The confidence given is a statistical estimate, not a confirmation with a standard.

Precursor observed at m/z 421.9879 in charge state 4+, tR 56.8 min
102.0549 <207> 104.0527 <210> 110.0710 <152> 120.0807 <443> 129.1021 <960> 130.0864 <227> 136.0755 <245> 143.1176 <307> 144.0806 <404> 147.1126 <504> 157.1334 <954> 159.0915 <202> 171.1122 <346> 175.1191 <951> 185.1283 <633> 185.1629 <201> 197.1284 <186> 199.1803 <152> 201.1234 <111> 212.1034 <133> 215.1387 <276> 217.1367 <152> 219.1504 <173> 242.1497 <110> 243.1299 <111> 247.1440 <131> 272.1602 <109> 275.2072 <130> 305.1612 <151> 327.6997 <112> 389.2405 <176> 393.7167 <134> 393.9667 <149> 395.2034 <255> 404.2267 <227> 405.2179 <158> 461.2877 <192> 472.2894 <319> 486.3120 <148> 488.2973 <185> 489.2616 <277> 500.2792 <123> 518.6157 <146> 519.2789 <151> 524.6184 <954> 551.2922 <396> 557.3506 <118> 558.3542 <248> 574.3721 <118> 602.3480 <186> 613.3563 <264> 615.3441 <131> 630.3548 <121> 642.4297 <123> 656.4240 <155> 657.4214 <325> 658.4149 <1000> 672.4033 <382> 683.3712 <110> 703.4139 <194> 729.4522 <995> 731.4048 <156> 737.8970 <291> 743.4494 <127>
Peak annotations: 147.1126 [y1], 275.2072 [y2], 461.2877 [y3], 574.3721 [y4], 703.4139 [y5], 737.8970 [y12^2], 524.6184 [y13^3], 393.7167 [y13^4], 129.1021 [y1-18], 130.0864 [y1-17], 102.0549 [imm(E)], 159.0915 [imm(W)], 393.9667 [y13^4 iso1]
Proposed peptide: LPNEEKSALEIWKK (prob. 99%)
Modifications: none
Theoretical neutral mass: 1683.9196 Da
Share of listed intensity explained: 24%
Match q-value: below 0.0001
Probable second peptide in the scan: IAGIVLEK/2 at m/z 421.77, with 185.1283 [b2], 242.1497 [b3], 389.2405 [y3], 658.4149 [y6], 729.4522 [y7]

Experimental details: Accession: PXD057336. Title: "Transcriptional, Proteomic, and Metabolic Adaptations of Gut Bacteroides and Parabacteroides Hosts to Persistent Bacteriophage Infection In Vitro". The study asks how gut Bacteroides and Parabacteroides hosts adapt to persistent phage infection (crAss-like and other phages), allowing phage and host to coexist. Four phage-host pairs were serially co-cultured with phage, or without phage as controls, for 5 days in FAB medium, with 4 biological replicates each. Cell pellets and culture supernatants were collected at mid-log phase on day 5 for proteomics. The peptides come from proteins digested with trypsin. Which instrument and fragmentation? Orbitrap Exploris 480 and HCD.